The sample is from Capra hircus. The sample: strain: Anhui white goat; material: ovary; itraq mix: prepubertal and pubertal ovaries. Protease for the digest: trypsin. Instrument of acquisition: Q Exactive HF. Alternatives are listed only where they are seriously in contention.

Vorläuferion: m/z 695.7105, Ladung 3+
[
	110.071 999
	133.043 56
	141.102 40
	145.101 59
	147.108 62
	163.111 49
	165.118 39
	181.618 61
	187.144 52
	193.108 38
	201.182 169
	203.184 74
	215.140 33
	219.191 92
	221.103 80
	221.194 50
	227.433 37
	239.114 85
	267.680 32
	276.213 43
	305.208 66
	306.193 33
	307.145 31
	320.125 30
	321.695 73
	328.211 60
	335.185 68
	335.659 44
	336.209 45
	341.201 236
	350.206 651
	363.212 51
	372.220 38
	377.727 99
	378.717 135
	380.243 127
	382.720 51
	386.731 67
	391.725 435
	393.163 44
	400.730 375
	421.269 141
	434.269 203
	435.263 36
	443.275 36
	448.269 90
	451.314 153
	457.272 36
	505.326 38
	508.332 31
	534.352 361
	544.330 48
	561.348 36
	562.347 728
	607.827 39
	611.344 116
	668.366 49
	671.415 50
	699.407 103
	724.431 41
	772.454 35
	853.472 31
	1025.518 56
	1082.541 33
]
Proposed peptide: [iTRAQ8plex]-SLH[Carbamidomethyl]TLFGDELC[Carbamidomethyl]K[iTRAQ8plex]
Reliability: 25%
Observed mass: 2084.110 Da
Peak identities: y1 (451.314), y2 (611.344), y3 (724.431), y4 (853.472), y6 (1025.518), b2 (505.326), b3 (699.407), b3++ (350.206), b4++ (400.730), b5++ (457.272), b3-H2O++ (341.201), b4-H2O++ (391.725), b5-H2O++ (448.269), b8-H2O++ (607.827), a3 (671.415), int. TL-CO (187.144), int. TL (215.140), int. FGD (320.125), immonium H (110.071), immonium C(cam) (133.043), cleaved tag (305.208)